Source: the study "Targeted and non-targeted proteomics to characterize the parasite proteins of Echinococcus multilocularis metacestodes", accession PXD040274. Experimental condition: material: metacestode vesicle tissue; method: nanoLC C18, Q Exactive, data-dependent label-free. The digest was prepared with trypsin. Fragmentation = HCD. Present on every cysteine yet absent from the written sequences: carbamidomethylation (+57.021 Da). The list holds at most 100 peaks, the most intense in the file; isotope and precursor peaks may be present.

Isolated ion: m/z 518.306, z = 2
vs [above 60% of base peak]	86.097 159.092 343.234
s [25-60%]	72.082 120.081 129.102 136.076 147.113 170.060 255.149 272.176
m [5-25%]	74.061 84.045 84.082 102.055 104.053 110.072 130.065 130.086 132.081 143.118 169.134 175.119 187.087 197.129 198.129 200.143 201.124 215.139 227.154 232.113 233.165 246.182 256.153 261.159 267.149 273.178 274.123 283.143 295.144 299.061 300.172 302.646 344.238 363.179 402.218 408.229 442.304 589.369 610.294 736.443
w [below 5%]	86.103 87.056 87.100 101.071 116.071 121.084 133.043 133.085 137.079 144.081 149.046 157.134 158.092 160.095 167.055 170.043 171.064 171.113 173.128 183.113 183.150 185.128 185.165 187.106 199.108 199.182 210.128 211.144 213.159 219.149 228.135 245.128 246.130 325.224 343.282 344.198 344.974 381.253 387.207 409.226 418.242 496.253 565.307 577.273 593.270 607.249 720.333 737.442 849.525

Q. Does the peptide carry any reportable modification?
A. None to report.

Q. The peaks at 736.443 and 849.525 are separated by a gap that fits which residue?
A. The peaks are 113.082 apart, matching leucine or isoleucine (L/I) with residue mass 113.084.

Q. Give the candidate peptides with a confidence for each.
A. WLFFVPVK (0.99)

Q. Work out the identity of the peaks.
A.
y3	343.234
L/I immonium	86.097
W immonium	159.092
F immonium	120.081
a2	272.176
y1	147.113
V immonium	72.082
y1-H2O	129.102
K-NH3 immonium	84.082
int(VP)	197.129
int(VP-CO)	169.134
y1-NH3	130.086
y6	736.443
int(FF)	295.144
y3 isotope	344.238
int(FF-CO)	267.149
y4	442.304
int(LFF)	408.229
int(LF)	261.159
y2	246.182
b2	300.172
a2 isotope	273.178
y5	589.369
int(LF-CO)	233.165
F immonium isotope	121.084
y6 isotope	737.442
y7	849.525
W immonium isotope	160.095
L/I immonium isotope	87.100
y3-H2O	325.224
int(FVP)	344.198

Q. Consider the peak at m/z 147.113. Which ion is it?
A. Ion y1 is the peak at m/z 147.113: the last residue (K), charge 1+.

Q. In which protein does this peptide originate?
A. Phosphatidate cytidylyltransferase (EmuJ_001128500, A0A068YNF3), residues 342 to 349.